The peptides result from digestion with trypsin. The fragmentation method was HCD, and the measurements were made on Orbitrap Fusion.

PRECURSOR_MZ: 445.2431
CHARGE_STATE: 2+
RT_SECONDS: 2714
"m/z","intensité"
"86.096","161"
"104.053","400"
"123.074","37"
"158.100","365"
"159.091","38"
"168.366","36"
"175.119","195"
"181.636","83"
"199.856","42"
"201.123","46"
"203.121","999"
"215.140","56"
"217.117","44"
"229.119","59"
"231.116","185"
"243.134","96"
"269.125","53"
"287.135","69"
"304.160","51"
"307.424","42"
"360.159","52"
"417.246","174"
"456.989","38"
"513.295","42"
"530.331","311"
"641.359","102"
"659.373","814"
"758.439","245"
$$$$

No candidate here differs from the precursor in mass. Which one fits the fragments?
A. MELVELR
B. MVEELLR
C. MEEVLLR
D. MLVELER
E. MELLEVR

MVEELLR, choice B. Per candidate, the matched b and y ions number 3 for A, 6 for B, 2 for C, 4 for D and 2 for E.

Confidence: 0.95
Peaks accounted for:
ion	m/z
y1	175.12
y4	530.33
y5	659.37
y6	758.44
b2	231.12
b3	360.16
y5-H2O	641.36
a2	203.12
internal VE-CO	201.12
internal EL-CO	215.14
internal VE	229.12
internal EL	243.13
imm L/I	86.10
imm M	104.05